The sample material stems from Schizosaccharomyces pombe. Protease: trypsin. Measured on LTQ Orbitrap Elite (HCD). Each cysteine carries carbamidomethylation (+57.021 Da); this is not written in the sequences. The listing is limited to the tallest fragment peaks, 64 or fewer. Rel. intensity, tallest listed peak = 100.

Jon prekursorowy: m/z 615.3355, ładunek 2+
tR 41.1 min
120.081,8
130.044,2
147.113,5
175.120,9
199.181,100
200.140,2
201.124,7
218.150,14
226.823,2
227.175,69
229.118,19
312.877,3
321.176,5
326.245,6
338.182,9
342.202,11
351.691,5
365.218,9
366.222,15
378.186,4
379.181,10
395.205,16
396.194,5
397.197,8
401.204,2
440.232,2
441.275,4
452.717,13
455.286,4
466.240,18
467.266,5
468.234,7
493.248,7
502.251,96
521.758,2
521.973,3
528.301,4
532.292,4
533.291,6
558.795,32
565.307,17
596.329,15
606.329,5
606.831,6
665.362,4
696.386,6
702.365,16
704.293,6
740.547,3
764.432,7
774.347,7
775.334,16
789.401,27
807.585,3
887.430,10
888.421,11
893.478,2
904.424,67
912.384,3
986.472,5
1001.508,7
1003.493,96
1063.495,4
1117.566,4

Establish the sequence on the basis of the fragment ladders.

Given a precursor m/z of 615.3355 and a charge of 2+, the neutral mass equals 1228.656 Da.

y series, read from the C-terminus, beginning at water plus a proton (19.018):
y1 175.120: +156.102 = R
y2 338.182: +163.062 = Y
y3 466.240: +128.058 = Q
y4 565.307: +99.067 = V
y5 702.365: +137.058 = H
y6 789.401: +87.036 = S
y7 904.424: +115.023 = D
y8 1003.493: +99.069 = V
Interval from the last y ion to the full peptide (MH+): 226.17 = a mass that would fit L/I + L/I

Reading the b ions from the N-terminus, with a proton (1.007) as the start:
b2 227.175: +226.168 = a mass that would fit L/I + L/I
b3 326.245: +99.070 = V
b4 441.275: +115.030 = D
b5 528.301: +87.026 = S
b6 665.362: +137.061 = H
b7 764.432: +99.070 = V
(MH+ - H2O) less the final b ion: 447.22 = a gap (residues unknown)

Reading, N- to C-terminus: [226.168]VDSHVQYR (unresolved stretches are given as masses).

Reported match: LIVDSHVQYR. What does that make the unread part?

LI weighs 226.168, for the gap of 226.168.
Calculated mass 1228.656 Da; observed 1228.656 Da.

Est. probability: 0.99
Assigned peaks: y1 +R 175.120, y2 +Y 338.182, y3 +Q 466.240, y4 +V 565.307, y5 +H 702.365, y5^2 351.691, y6 +S 789.401, y6^2 395.205, y7 +D 904.424, y7^2 452.717, y8 +V 1003.493, y8^2 502.251, y9^2 +I 558.795, b2 +LI 227.175, b3 +V 326.245, b4 +D 441.275, b5 +S 528.301, b6 +H 665.362, b7 +V 764.432, y8-NH3 986.472, y8-H2O^2 493.248, a2 199.181, precursor-H2O^2 606.329, precursor-NH3^2 606.831